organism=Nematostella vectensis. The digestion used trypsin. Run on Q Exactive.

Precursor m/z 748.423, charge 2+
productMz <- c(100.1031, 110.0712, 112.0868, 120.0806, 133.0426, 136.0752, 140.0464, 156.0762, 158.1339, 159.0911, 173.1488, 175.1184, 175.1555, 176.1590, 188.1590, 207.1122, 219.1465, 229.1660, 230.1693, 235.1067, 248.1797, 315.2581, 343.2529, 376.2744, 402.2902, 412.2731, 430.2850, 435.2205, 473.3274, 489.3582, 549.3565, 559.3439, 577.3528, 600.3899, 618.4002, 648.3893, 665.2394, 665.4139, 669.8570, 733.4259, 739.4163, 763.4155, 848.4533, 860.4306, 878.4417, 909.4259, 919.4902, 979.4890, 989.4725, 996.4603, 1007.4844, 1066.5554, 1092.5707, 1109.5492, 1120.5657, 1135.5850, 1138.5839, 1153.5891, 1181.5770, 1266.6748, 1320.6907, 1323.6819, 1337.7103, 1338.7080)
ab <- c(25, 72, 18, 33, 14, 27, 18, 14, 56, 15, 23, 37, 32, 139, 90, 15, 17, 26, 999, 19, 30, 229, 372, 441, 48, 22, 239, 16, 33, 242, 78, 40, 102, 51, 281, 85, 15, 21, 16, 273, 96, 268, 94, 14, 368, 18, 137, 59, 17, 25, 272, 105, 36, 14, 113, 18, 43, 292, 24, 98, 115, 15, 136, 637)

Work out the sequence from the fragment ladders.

Precursor m/z 748.423 at 2+ works out to 1494.831 Da neutral mass.

The y-ion series, read from the C-terminus, with a start of 19.018 (water plus a proton):
y1 376.2744: +357.2566 = K(+229.16)
y2 489.3582: +113.0838 = L/I
y3 618.4002: +129.0420 = E
y4 733.4259: +115.0257 = D
y5 848.4533: +115.0274 = D
y6 919.4902: +71.0369 = A
y7 1066.5554: +147.0652 = F
y8 1153.5891: +87.0337 = S
Taking the last y ion from MH+ leaves 342.25 = L/I with the terminal +229.16

Take a proton (1.007) as the start and read the b series from the N-terminus:
b1 343.2529: +342.2456 = L/I with the terminal +229.16
b2 430.2850: +87.0321 = S
b3 577.3528: +147.0678 = F
b4 648.3893: +71.0365 = A
b5 763.4155: +115.0262 = D
b6 878.4417: +115.0262 = D
b7 1007.4844: +129.0427 = E
b8 1120.5657: +113.0813 = L/I
MH+ minus water minus the last b ion: 357.26 = K(+229.16)

The spectrum matches (+229.16)-LSFADDEIK(+229.16), whose calculated mass is 1494.834 Da. The ladders do not distinguish L from I.

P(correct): 99%
Explained peaks: immonium F 120.0806 | internal SF-28 207.1122 | whole tag 230.1693 | internal SF 235.1067 | a1 315.2581 | b1 343.2529 | y1 376.2744 | a2 402.2902 | b2-18 412.2731 | b2 430.2850 | y2 489.3582 | a3 549.3565 | b3-18 559.3439 | b3 577.3528 | y3-18 600.3899 | y3 618.4002 | b4 648.3893 | y4 733.4259 | precursor-18(2+) 739.4163 | b5 763.4155 | y5 848.4533 | b6-18 860.4306 | b6 878.4417 | y6 919.4902 | a7 979.4890 | b7-18 989.4725 | b7 1007.4844 | y7 1066.5554 | a8 1092.5707 | b8 1120.5657 | y8-18 1135.5850 | y8 1153.5891